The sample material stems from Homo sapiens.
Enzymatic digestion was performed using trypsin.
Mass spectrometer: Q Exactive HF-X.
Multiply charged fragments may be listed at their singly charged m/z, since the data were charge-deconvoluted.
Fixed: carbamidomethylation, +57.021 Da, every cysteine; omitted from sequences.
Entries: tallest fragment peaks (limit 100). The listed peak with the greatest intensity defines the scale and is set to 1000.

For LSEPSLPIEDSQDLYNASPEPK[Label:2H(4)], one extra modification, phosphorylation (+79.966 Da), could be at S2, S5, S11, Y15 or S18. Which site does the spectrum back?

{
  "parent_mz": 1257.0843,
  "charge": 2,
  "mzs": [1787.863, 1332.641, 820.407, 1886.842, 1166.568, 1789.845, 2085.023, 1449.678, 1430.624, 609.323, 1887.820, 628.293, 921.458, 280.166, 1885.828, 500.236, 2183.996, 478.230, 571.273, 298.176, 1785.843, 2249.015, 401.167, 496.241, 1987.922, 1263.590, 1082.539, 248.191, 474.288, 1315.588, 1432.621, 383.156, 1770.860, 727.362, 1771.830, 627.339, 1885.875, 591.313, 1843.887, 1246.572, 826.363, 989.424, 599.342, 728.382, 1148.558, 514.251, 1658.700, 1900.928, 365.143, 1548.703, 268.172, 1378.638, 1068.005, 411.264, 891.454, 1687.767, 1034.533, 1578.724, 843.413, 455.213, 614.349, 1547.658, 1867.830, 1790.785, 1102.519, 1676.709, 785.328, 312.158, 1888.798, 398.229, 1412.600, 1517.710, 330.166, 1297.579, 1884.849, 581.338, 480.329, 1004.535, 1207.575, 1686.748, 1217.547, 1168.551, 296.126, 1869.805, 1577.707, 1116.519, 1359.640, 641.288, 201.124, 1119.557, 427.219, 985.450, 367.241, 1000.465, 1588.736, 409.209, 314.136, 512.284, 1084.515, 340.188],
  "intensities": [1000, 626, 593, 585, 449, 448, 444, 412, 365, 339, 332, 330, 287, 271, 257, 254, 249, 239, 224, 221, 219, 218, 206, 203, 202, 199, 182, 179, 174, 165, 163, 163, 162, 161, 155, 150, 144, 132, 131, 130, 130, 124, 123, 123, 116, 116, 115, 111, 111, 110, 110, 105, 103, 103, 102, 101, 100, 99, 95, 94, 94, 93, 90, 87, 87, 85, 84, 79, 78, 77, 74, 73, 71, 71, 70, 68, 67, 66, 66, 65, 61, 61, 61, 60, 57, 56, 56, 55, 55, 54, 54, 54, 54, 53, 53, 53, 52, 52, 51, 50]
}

The evidence from y5 at 641.288 and y7 at 826.363 fits S18 and not Y15. S18 accounts for y7 at 826.363, y8 at 989.424 and y9 at 1102.519, which S11 cannot do. What is seen for b6 at 627.339, y12 at 1432.621 and y16 at 1886.842 fits S18 and does not fit S5. The peptide is LSEPSLPIEDSQDLYNAS[Phospho]PEPK[Label:2H(4)], with the modification on S18.

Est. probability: 0.99
Explained peaks: {"b2": 201.124, "y2": 248.191, "PSL-H2O internal": 280.166, "SEP-H2O internal": 296.126, "PSL internal": 298.176, "b3-H2O": 312.158, "SEP internal": 314.136, "b3": 330.166, "PIE internal": 340.188, "SEPS internal": 401.167, "b4-H2O": 409.209, "SLPI internal": 411.264, "b4": 427.219, "PIED internal": 455.213, "y4": 474.288, "b5-H2O": 496.241, "b5": 514.251, "a6": 599.342, "b6-H2O": 609.323, "y6-H3PO4": 614.349, "b6": 627.339, "y5": 641.288, "y7-H3PO4": 728.382, "y7": 826.363, "y8-H3PO4": 891.454, "y8": 989.424, "y17²⁺": 1000.465, "y9-H3PO4": 1004.535, "y9-H2O": 1084.515, "y9": 1102.519, "y10-H3PO4": 1119.557, "b11": 1168.551, "y10": 1217.547, "y12": 1432.621, "y13-H3PO4": 1449.678, "y13": 1547.658, "y14-H3PO4": 1578.724, "y14-H2O": 1658.700, "y14": 1676.709, "y16-NH3": 1869.805, "y16": 1886.842, "y19": 2183.996}